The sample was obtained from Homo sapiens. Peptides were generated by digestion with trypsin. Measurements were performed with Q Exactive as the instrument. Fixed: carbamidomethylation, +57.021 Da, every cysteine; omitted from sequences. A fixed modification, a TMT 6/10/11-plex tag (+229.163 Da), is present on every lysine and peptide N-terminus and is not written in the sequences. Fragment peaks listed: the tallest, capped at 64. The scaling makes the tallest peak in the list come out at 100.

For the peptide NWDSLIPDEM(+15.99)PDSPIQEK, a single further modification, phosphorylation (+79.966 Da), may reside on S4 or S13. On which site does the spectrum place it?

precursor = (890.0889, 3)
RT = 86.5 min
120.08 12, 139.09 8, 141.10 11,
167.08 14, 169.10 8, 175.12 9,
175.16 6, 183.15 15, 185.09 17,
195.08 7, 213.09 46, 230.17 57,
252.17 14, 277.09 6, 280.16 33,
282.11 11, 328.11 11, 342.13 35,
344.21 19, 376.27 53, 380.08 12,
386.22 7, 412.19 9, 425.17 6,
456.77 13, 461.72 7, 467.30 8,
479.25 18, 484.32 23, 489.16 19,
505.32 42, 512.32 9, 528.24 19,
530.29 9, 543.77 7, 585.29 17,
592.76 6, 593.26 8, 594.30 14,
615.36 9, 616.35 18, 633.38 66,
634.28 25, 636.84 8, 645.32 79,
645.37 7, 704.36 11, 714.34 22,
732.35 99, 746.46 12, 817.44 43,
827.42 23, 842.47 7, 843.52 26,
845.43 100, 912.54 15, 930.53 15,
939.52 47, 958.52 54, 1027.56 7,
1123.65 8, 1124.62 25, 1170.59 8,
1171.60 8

S13 is the site: NWDSLIPDEM(+15.99)PDS(+79.97)PIQEK. For b4 at 732.35, b5 at 845.43 and b6 at 958.52, S13 gives a match and placement on S4 gives none.

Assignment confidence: confident, 99%
Assigned peaks: [(376.27, "y1 +K"), (505.32, "y2 +E"), (633.38, "y3 +Q"), (746.46, "y4 +I"), (843.52, "y5 +P"), (344.21, "b1 +N"), (530.29, "b2 +W"), (645.32, "b3 +D"), (732.35, "b4 +S"), (845.43, "b5 +L"), (958.52, "b6 +I"), (1170.59, "b8 +PD"), (615.36, "y3-H2O"), (616.35, "y3-NH3"), (912.54, "y6-H3PO4"), (456.77, "y6-H3PO4^2"), (1027.56, "y7-H3PO4"), (1124.62, "y8-H3PO4"), (714.34, "b4-H2O"), (827.42, "b5-H2O"), (704.36, "a4"), (817.44, "a5"), (930.53, "a6"), (185.09, "PD-CO internal"), (213.09, "PD internal"), (277.09, "EM(+15.99) internal"), (342.13, "PDE internal"), (380.08, "PDS(+79.97) internal"), (489.16, "PDEM(+15.99) internal"), (230.17, "tag ion"), (1171.60, "b8 isotope")]